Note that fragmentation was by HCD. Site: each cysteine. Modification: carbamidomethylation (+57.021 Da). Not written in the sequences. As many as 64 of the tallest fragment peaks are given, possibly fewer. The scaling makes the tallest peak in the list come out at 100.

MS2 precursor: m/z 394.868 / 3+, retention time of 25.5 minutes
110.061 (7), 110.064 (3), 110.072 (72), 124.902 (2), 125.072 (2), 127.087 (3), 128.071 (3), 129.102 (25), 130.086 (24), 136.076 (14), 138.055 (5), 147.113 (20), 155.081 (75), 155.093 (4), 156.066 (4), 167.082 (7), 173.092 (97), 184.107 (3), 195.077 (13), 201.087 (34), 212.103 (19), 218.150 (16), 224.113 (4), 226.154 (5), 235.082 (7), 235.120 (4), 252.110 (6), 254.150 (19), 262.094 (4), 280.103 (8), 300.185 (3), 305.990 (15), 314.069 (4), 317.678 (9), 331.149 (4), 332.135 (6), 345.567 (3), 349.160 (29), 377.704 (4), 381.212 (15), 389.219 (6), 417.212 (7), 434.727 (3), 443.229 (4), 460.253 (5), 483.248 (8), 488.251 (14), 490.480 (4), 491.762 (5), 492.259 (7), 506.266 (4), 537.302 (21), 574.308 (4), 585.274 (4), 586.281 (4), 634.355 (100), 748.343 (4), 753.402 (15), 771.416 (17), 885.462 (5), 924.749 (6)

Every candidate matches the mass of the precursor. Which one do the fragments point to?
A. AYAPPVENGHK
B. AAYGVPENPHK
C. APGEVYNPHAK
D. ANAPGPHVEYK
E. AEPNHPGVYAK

Pick E, AEPNHPGVYAK. Matched b and y ions by option: 1 for A, 1 for B, 2 for C, 1 for D and 11 for E.

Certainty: 99%
Peaks accounted for: 634.355 [y6] | 173.092 [a2] | 155.081 [internal PG] | 110.072 [imm H] | 201.087 [b2] | 349.160 [internal PNH] | 129.102 [y1-H2O] | 130.086 [y1-NH3] | 537.302 [y5] | 147.113 [y1] | 212.103 [internal PN] | 254.150 [internal PGV] | 771.416 [y7] | 218.150 [y2] | 381.212 [y3] | 488.251 [internal PGVYA] | 136.076 [imm Y] | 317.678 [y6++] | 483.248 [y9-NH3++] | 417.212 [internal PGVY] | 252.110 [internal NH] | 885.462 [y8] | 491.762 [y9++] | 443.229 [y8++] | 377.704 [y7-NH3++] | 224.113 [internal NH-CO] | 235.120 [internal HP] | 127.087 [internal PG-CO] | 184.107 [internal PN-CO]